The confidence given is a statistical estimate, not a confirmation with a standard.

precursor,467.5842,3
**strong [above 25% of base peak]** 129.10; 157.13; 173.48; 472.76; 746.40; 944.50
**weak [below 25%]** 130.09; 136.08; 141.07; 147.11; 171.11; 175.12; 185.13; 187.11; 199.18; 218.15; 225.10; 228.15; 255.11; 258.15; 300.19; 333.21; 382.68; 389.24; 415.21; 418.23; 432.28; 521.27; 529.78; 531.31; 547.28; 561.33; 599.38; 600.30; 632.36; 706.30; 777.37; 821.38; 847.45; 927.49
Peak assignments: y1+ +K = 147.11 | y2+ +K[+58.0055] = 333.21 | y3+ +V = 432.28 | y4+ +E = 561.33 | y5+ +A = 632.36 | y6+ +N = 746.40 | y7+ +T = 847.45 | y8+ +P = 944.50 | y8++ = 472.76 | y9++ +N = 529.78 | b2+ +AL = 185.13 | y1-H2O+ = 129.10 | y1-NH3+ = 130.09 | y9-NH3++ = 521.27 | y11-NH3++ = 600.30 | a2+ = 157.13 | internal LG = 171.11
Candidates, best first:
* ALGTNPTNAEVK[+58.0055]K | 75%
Precursor neutral mass: 1399.731 Da

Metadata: The sample is from Sus scrofa. Vocal fold dECM made by NaCl lysis, nuclease and isopropanol washes, then cryomilling. Lysates run as a single stacking gel band, reduced with DTT, alkylated with iodoacetic acid, trypsin digested. Nano-LC C18 3 h gradient, Orbitrap Fusion, HCD top speed. Sample details: material: vocal fold; treatment: native (not decellularized). Cleaved with trypsin. Instrument for these spectra: Orbitrap Fusion.